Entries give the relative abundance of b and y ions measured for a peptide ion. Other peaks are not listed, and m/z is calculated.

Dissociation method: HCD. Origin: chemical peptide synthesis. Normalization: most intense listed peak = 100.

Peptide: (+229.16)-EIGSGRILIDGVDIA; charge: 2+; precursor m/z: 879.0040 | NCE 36
203.14 : 3 (y2)
359.21 : 21 (b1)
471.78 : 2 (b7(2+))
472.30 : 7 (b2)
528.32 : 7 (b8(2+))
529.32 : 3 (b3)
584.87 : 6 (b9(2+))
616.35 : 3 (b4)
642.38 : 100 (b10(2+))
670.89 : 11 (b11(2+))
673.37 : 1 (b5)
720.42 : 8 (b12(2+))
777.94 : 87 (b13(2+))
829.47 : 1 (b6)
834.48 : 7 (b14(2+))
1055.64 : 1 (b8)
1283.75 : 3 (b10)
1285.71 : 4 (y13)
1340.77 : 1 (b11)
1398.80 : 6 (y14)
1554.87 : 2 (b13)

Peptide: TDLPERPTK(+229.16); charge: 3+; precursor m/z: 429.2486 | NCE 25
217.08 : 17 (b2)
330.17 : 2 (b3)
365.74 : 2 (y4(2+))
430.26 : 6 (y5(2+))
478.79 : 100 (y6(2+))
535.33 : 35 (y7(2+))
574.38 : 2 (y3)
592.85 : 13 (y8(2+))

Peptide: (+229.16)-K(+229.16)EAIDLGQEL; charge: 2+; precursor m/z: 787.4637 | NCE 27
132.10 : 2 (y1)
261.14 : 3 (y2)
389.20 : 3 (y3)
446.22 : 2 (y4)
508.31 : 71 (b5(2+))
559.31 : 5 (y5)
564.86 : 24 (b6(2+))
587.43 : 3 (b1)
593.37 : 14 (b7(2+))
657.40 : 62 (b8(2+))
674.34 : 2 (y6)
716.47 : 3 (b2)
721.92 : 100 (b9(2+))
900.59 : 5 (b4)
1015.62 : 7 (b5)
1128.70 : 4 (b6)
1185.72 : 3 (b7)
1313.78 : 2 (b8)

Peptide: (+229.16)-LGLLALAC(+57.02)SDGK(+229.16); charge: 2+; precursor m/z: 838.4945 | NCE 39
343.25 : 28 (b1)
376.28 : 10 (y1)
400.28 : 40 (b2)
433.30 : 100 (y2)
513.36 : 61 (b3)
548.32 : 8 (y3)
626.44 : 47 (b4)
635.36 : 14 (y4)
697.48 : 49 (b5)
795.39 : 19 (y5)
810.57 : 26 (b6)
866.42 : 27 (y6)
881.60 : 14 (b7)
979.51 : 16 (y7)
1041.63 : 3 (b8)
1050.55 : 19 (y8)
1128.66 : 1 (b9)
1163.63 : 12 (y9)
1243.69 : 13 (b10)
1276.71 : 2 (y10)
1300.71 : 1 (b11)
1333.73 : 11 (y11)

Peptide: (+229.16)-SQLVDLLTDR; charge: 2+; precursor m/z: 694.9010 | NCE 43
175.12 : 100 (y1)
290.15 : 8 (y2)
317.20 : 24 (b1)
391.19 : 7 (y3)
445.26 : 38 (b2)
504.28 : 6 (y4)
558.34 : 34 (b3)
617.36 : 56 (y5)
657.41 : 11 (b4)
732.39 : 5 (y6)
772.44 : 64 (b5)
831.46 : 5 (y7)
885.52 : 13 (b6)
944.54 : 4 (y8)
998.61 : 2 (b7)
1072.60 : 3 (y9)
1214.68 : 4 (b9)

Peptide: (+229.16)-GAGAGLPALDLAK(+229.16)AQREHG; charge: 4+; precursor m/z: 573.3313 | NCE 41
213.10 : 5 (y2)
287.19 : 2 (b1)
342.14 : 1 (y3)
358.23 : 3 (b2)
415.25 : 12 (b3)
486.29 : 23 (b4)
498.24 : 2 (y4)
527.80 : 5 (y7(2+))
543.31 : 100 (b5)
545.64 : 2 (y13(3+))
563.32 : 12 (y8(2+))
619.86 : 29 (y9(2+))
656.39 : 34 (b6)
677.38 : 23 (y10(2+))
697.34 : 5 (y6)
733.92 : 21 (y11(2+))
769.44 : 24 (y12(2+))
817.96 : 21 (y13(2+))
824.48 : 3 (b8)
1054.60 : 1 (y7)
1125.63 : 1 (y8)

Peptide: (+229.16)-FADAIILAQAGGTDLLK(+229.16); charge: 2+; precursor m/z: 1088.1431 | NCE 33
376.28 : 70 (y1)
377.24 : 25 (b1)
448.28 : 19 (b2)
489.36 : 24 (y2)
563.30 : 100 (b3)
602.44 : 53 (y3)
634.34 : 57 (b4)
717.47 : 10 (y4)
747.42 : 88 (b5)
818.52 : 6 (y5)
860.51 : 73 (b6)
875.54 : 12 (y6)
932.56 : 35 (y7)
973.59 : 46 (b7)
1003.60 : 32 (y8)
1044.63 : 28 (b8)
1131.66 : 19 (y9)
1172.69 : 13 (b9)
1202.69 : 31 (y10)
1243.72 : 10 (b10)
1300.75 : 3 (b11)
1315.78 : 25 (y11)
1357.77 : 1 (b12)
1428.86 : 17 (y12)
1458.82 : 1 (b13)
1541.95 : 4 (y13)
1573.84 : 4 (b14)
1612.98 : 9 (y14)
1686.93 : 1 (b15)
1728.01 : 2 (y15)
1799.05 : 2 (y16)
1800.01 : 3 (b16)

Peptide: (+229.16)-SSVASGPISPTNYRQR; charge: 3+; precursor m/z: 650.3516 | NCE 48
175.12 : 42 (y1)
303.18 : 17 (y2)
311.67 : 3 (y4(2+))
317.20 : 27 (b1)
368.70 : 4 (y5(2+))
404.23 : 72 (b2)
419.22 : 1 (y6(2+))
467.75 : 8 (y7(2+))
503.30 : 90 (b3)
511.26 : 4 (y8(2+))
574.34 : 65 (b4)
622.34 : 2 (y4)
644.84 : 4 (y11(2+))
661.37 : 47 (b5)
718.39 : 100 (b6)
723.88 : 1 (y13(2+))
736.38 : 2 (y5)
815.45 : 3 (b7)
837.43 : 2 (y6)
928.53 : 2 (b8)
934.49 : 5 (y7)
1021.52 : 3 (y8)

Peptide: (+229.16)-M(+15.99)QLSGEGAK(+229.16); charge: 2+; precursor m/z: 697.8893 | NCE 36
376.28 : 46 (y1)
377.21 : 26 (b1)
447.31 : 15 (y2)
504.33 : 70 (y3)
505.26 : 15 (b2)
618.35 : 14 (b3)
633.38 : 13 (y4)
690.40 : 100 (y5)
705.38 : 6 (b4)
777.43 : 84 (y6)
890.51 : 41 (y7)
891.44 : 13 (b6)
1018.57 : 44 (y8)

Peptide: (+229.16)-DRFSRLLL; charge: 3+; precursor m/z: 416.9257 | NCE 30
132.10 : 83 (y1)
245.19 : 18 (y2)
251.15 : 85 (b2(2+))
324.69 : 10 (b3(2+))
345.20 : 65 (b1)
368.20 : 8 (b4(2+))
446.25 : 18 (b5(2+))
452.79 : 100 (y7(2+))
501.30 : 2 (b2)
502.80 : 2 (b6(2+))
514.37 : 5 (y4)
559.34 : 5 (b7(2+))
601.40 : 15 (y5)
748.47 : 20 (y6)